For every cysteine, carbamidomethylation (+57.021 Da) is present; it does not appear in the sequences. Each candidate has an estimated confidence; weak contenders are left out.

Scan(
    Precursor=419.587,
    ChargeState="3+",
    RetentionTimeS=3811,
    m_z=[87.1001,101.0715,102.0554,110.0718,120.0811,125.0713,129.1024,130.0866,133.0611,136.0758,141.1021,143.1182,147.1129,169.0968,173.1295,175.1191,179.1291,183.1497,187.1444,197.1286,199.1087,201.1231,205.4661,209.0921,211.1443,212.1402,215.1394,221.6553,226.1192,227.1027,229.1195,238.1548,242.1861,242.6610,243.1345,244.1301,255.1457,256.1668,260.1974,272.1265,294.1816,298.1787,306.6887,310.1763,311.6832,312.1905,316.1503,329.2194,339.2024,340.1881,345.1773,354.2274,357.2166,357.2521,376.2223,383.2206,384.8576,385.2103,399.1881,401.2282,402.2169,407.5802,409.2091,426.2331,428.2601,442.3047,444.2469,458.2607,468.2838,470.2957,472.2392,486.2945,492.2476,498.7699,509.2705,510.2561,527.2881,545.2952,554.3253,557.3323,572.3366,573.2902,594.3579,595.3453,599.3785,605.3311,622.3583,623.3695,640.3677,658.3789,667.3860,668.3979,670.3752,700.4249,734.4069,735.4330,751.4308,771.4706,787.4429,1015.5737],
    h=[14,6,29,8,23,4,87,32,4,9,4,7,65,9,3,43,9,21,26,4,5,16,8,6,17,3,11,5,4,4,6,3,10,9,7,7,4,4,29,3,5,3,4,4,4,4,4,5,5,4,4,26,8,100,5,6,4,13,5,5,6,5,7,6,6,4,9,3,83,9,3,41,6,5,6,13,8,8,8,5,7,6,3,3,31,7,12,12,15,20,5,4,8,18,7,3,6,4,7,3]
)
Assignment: IKDLSTIEPLK
Confidence: 70%
Lower-ranked matches: LKDISTLEPLK - 25%
Neutral mass: 1255.739 Da
Assigned peaks, assuming the first: 357.2521 [y3], 129.1024 [y1-18], 468.2838 [y4-18], 147.1129 [y1], 486.2945 [y4], 130.0866 [y1-17], 599.3785 [y5], 260.1974 [y2], 102.0554 [Imm-E], 187.1444 [internal TI-28], 183.1497 [internal PL-28], 658.3789 [b6], 700.4249 [y6], 211.1443 [internal PL], 201.1231 [internal LS], 640.3677 [b6-18], 215.1394 [internal TI], 242.1861 [b2], 470.2957 [b4], 179.1291 [y3(2+)], 444.2469 [internal KDLS], 357.2166 [b3], 244.1301 [internal KD], 572.3366 [y10(2+)], 243.1345 [internal IE], 209.0921 [internal EP-18], 229.1195 [internal DL], 557.3323 [b5], 199.1087 [internal EP-28], 329.2194 [a3], 339.2024 [b3-18], 340.1881 [b3-17], 771.4706 [b7], 227.1027 [internal EP], 442.3047 [a4], 197.1286 [internal TI-18], 316.1503 [internal DLS], 1015.5737 [y9], 173.1295 [internal LS-28]

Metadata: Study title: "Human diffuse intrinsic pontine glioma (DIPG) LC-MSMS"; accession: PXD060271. The sample was taken from Homo sapiens. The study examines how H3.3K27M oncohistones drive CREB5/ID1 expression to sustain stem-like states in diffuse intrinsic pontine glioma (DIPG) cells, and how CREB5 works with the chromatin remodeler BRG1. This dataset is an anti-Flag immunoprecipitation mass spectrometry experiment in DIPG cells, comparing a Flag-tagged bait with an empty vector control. Whole cell lysates pulled down with anti-Flag affinity gel; eluates run on SDS-PAGE, Coomassie-stained, all bands excised and in-gel digested; LC-MS/MS on Q Exactive HF; proteins searched against human UniProt at 1% FDR. The sample: material: cells; extract: anti-Flag immunoprecipitation. The enzyme used for digestion was trypsin. Fragmentation: HCD; instrument: Q Exactive HF.